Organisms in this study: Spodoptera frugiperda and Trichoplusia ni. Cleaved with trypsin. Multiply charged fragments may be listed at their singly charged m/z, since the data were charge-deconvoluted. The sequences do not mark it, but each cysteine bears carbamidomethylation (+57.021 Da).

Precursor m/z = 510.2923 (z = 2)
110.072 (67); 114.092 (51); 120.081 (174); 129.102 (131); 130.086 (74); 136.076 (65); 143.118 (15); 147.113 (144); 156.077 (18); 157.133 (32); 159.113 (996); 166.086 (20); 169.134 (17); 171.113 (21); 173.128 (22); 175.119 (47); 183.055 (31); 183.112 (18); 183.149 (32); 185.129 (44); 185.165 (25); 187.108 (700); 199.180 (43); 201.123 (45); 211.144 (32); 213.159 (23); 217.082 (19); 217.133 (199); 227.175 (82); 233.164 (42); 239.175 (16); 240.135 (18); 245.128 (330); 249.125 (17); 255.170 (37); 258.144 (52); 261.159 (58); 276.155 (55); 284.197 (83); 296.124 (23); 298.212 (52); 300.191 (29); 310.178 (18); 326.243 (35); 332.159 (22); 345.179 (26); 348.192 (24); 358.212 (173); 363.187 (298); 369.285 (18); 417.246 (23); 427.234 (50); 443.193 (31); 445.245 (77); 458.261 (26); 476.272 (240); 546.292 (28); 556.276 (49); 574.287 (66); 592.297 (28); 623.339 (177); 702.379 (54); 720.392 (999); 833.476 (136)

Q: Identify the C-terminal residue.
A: Residue: lysine (K).

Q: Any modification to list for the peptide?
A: No, none.

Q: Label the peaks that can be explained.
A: 147.113 -> y1, 276.155 -> y2, 363.187 -> y3, 476.272 -> y4, 623.339 -> y5, 720.392 -> y6, 833.476 -> y7, 417.246 -> y7²⁺, 187.108 -> b2, 300.191 -> b3, 129.102 -> y1-H2O, 130.086 -> y1-NH3, 258.144 -> y2-H2O, 345.179 -> y3-H2O, 458.261 -> y4-H2O, 702.379 -> y6-H2O, 159.113 -> a2, 173.128 -> int(LS-CO), 183.112 -> int(LS-H2O), 183.149 -> int(IP-CO), 185.165 -> int(VI-CO), 201.123 -> int(LS), 211.144 -> int(IP), 213.159 -> int(VI), 217.082 -> int(SE), 217.133 -> int(PF-CO), 233.164 -> int(FL-CO), 245.128 -> int(PF), 261.159 -> int(FL), 348.192 -> int(FLS), 358.212 -> int(IPF), 445.245 -> int(PFLS), 574.287 -> int(PFLSE), 120.081 -> immonium F

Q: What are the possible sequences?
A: SVIPFLSEK
Match confidence: confident, 99%